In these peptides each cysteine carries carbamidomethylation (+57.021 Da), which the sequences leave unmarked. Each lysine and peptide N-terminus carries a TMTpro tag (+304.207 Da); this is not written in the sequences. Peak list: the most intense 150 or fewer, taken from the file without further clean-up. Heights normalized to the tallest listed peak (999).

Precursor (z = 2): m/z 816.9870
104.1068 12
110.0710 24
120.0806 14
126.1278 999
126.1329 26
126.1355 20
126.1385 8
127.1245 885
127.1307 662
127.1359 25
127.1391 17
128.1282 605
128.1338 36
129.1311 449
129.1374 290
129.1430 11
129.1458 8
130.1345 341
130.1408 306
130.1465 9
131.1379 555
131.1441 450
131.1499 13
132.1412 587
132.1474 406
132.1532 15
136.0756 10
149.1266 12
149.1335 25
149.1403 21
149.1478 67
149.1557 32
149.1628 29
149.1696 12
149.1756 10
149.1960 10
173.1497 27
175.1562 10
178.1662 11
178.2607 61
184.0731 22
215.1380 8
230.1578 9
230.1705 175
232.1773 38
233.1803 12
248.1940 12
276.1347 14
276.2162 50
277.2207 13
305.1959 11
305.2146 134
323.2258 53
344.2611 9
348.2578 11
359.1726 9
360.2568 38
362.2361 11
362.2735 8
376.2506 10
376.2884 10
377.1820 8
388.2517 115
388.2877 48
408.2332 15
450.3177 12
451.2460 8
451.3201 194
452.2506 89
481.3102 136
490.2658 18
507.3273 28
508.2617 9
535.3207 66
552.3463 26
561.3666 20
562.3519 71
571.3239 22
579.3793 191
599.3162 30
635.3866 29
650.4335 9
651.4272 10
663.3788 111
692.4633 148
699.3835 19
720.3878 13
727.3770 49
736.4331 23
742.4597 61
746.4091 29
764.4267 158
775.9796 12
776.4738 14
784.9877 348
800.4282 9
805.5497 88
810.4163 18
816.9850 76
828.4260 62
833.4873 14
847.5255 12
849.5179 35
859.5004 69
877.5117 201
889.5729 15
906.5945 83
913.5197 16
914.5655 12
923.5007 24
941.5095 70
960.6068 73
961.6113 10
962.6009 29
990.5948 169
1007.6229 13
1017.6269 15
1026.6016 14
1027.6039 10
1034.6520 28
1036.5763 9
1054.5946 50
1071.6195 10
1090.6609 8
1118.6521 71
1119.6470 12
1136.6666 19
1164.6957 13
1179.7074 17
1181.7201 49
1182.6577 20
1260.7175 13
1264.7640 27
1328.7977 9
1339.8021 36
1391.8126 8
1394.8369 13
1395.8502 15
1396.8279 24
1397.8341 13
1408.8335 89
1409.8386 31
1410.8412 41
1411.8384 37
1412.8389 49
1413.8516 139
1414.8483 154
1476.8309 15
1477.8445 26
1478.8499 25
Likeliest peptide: M(+15.99)FQTLIQK - near certain, 99%
Modifications: oxidation on M1 | Elemental formula: C62[13C]14H127N13[15N]4O19S | Monoisotopic mass: 1631.9566 Da | Precursor mass error: +1.7 ppm | Protein: ATP synthase F(0) complex subunit j, mitochondrial (Atp5mj, P56379) | Protein positions: 1-8 | Organism: Mus musculus | Observed mass: 1631.959 Da
Interpreted peaks: reporter ion (126.1278), reporter ion (127.1245), reporter ion (127.1307), reporter ion (128.1282), reporter ion (132.1412), reporter ion (131.1379), reporter ion (131.1441), reporter ion (129.1311), reporter ion (132.1474), precursor-CH4SO(2+) (784.9877), reporter ion (130.1345), reporter ion (130.1408), reporter ion (129.1374), b5-CH4SO (877.5117), y1 (451.3201), y2 (579.3793), b6-CH4SO (990.5948), b4-CH4SO (764.4267), y3 (692.4633), whole tag (305.2146), b3-CH4SO (663.3788), b1 (452.2506), y4 (805.5497), y5 (906.5945), precursor(2+) (816.9850), y2-NH3 (562.3519), b7-CH4SO (1118.6521), b5 (941.5095), b2-CH4SO (535.3207), b4 (828.4260), b6 (1054.5946), b3 (727.3770), y7 (1181.7201), reporter ion (128.1338), b2 (599.3162), y6 (1034.6520), reporter ion (126.1329), reporter ion (127.1359), b5-H2O (923.5007), a2 (571.3239), reporter ion (126.1355), b7 (1182.6577), y2-H2O (561.3666), a3 (699.3835), b4-H2O (810.4163), internal FQTL (490.2658), reporter ion (127.1391), a5 (913.5197), reporter ion (132.1532), y6-NH3 (1017.6269), y5-NH3 (889.5729), a6 (1026.6016), imm(F) (120.0806), reporter ion (131.1499), y7-NH3 (1164.6957), b7-CH4SO+i (1119.6470), reporter ion (129.1430), a6+i (1027.6039), internal FQT-H2O (359.1726), reporter ion (130.1465), a4 (800.4282), b6-H2O (1036.5763), internal FQT (377.1820), reporter ion (129.1458)

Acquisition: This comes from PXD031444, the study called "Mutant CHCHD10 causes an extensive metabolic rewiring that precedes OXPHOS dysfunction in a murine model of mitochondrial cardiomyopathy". The origin of the sample is Mus musculus. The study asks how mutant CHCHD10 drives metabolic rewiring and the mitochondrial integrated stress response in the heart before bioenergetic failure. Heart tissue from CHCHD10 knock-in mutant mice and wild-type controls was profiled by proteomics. Experimental condition: material: heart. Protease: trypsin. Acquisition details: instrument Orbitrap Fusion Lumos, fragmentation HCD.